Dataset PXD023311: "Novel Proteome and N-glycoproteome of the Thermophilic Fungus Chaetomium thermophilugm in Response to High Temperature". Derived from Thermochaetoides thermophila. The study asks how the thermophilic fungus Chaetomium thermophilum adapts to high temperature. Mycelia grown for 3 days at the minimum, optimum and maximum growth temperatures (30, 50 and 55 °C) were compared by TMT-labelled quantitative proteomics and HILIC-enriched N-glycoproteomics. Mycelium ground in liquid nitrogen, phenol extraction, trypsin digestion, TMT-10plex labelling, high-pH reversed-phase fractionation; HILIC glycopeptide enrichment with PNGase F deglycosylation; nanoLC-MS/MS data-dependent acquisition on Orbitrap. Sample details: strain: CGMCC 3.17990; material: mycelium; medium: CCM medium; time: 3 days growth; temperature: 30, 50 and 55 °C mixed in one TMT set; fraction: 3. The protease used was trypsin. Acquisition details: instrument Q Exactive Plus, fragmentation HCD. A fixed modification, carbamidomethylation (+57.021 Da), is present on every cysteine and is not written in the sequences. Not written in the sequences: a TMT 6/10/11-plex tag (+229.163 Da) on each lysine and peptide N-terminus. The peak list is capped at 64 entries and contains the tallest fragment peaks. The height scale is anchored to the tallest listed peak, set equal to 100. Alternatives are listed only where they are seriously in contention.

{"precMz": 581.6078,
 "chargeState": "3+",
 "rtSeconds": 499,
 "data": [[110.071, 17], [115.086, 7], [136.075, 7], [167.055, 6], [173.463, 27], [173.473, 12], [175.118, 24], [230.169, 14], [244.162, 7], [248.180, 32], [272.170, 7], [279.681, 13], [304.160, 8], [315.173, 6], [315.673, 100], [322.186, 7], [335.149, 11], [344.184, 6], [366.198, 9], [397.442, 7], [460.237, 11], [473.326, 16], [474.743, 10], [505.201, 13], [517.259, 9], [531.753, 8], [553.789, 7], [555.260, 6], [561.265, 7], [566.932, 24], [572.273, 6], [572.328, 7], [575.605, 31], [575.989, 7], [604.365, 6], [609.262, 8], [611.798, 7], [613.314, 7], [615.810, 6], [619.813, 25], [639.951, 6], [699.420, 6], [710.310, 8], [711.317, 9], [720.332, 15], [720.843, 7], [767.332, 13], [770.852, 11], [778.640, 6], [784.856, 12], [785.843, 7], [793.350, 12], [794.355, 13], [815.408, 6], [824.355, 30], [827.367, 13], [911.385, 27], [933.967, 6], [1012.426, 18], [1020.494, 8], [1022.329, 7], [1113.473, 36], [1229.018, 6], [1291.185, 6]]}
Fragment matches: 175.118 y1 +R, 304.160 y2 +E, 609.262 y4 +SW[Dioxidation], 710.310 y5 +T, 767.332 y6 +G, 824.355 y7 +G, 911.385 y8 +S, 1012.426 y9 +T, 1113.473 y10 +T, 315.673 b3++ +RED, 366.198 b4++ +T, 460.237 b6++ +TS, 517.259 b8++ +GG, 720.332 b11++ +TSW[Dioxidation], 784.856 b12++ +E, 505.201 y3-NH3, 613.314 b3-NH3, 815.408 b5-NH3, 575.605 p-H2O+++, 230.169 whole tag
Likeliest peptide: REDTTSGGTSW[Dioxidation]ER [90%]
PTMs: dioxidation on W11
Calculated monoisotopic mass: 1741.8070 Da
Backbone bonds with an ion: 9 of 12
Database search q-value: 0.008
Stretches of unproven order: R1-D3, S10-W11